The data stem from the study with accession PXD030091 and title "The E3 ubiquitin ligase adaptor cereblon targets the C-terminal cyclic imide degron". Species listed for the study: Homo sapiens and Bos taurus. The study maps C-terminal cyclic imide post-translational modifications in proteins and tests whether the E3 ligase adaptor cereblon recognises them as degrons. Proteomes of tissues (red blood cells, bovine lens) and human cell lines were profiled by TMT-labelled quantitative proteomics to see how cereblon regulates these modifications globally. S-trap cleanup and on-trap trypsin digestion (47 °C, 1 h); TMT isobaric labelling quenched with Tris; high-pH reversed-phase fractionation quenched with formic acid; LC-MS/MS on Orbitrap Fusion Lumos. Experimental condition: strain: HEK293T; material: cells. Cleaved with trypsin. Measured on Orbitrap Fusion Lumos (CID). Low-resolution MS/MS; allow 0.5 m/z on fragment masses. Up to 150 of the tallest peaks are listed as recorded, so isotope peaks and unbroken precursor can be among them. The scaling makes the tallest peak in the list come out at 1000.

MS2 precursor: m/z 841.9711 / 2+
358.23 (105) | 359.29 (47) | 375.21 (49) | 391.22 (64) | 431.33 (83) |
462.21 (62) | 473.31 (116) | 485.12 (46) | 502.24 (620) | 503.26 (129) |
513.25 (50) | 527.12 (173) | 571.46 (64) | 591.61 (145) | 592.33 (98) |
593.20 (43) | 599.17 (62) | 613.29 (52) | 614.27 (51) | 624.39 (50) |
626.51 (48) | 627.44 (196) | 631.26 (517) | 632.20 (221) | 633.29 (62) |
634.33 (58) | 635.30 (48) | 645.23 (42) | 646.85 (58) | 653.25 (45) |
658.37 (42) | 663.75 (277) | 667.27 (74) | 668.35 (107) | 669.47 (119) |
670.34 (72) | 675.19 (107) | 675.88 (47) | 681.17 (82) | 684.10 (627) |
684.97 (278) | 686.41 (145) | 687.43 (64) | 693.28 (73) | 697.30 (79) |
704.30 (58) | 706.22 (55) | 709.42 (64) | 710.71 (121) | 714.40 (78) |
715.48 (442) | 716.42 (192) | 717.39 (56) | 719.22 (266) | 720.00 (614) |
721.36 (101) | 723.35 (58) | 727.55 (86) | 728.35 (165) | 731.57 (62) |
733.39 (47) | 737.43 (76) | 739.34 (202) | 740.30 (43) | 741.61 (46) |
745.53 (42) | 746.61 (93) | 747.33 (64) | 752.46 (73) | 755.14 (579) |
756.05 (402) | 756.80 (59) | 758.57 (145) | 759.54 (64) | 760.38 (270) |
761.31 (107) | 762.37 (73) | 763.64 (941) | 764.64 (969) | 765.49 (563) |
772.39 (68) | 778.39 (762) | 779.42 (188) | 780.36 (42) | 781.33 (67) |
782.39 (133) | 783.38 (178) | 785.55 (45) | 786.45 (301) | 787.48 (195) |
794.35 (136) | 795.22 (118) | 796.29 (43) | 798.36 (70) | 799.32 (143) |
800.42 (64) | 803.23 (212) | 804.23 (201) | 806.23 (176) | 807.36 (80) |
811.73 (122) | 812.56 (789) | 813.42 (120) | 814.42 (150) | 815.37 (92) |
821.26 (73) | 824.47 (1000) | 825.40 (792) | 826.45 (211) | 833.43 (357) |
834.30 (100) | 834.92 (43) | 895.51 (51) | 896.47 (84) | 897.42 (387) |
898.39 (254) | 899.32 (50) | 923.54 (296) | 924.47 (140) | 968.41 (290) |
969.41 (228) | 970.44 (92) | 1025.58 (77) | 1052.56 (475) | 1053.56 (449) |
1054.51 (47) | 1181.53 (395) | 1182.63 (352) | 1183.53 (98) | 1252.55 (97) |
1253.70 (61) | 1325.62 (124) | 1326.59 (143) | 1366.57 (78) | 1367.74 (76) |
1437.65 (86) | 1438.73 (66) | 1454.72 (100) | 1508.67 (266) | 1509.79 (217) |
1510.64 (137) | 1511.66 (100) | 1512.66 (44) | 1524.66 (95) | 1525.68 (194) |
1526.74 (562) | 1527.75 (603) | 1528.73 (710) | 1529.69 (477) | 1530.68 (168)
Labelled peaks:
502.24	y5
631.26	y6
1052.56	b5
715.48	b2
1181.53	b6
897.42	y8
1182.63	b6 M+1
786.45	b3
923.54	b4
968.41	y9
760.38	y7
1508.67	b10
898.39	y8 M+1
969.41	y9 M+1
632.20	y6 M+1
1509.79	b10 M+1
787.48	b3 M+1
716.42	b2 M+1
758.57	a3
924.47	b4 M+1
503.26	y5 M+1
1325.62	y10
761.31	y7 M+1
358.23	b1
1252.55	b7
1437.65	b9
431.33	y4
1438.73	b9 M+1
1253.70	b7 M+1
613.29	y6-H2O
895.51	a4
Matches:
  [+229.1629]-QK[+229.1629]AHEEANAAR, 0.99
Modified residues: a TMT 6/10/11-plex tag on the N-terminus and a TMT 6/10/11-plex tag on K2
Chemical formula: C65[13C]8H121N21[15N]2O22
Precursor error: +0.6 ppm
Matched intensity: 25%
Backbone bonds with an ion: 9 of 10
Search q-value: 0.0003
Neutral mass: 1681.928 Da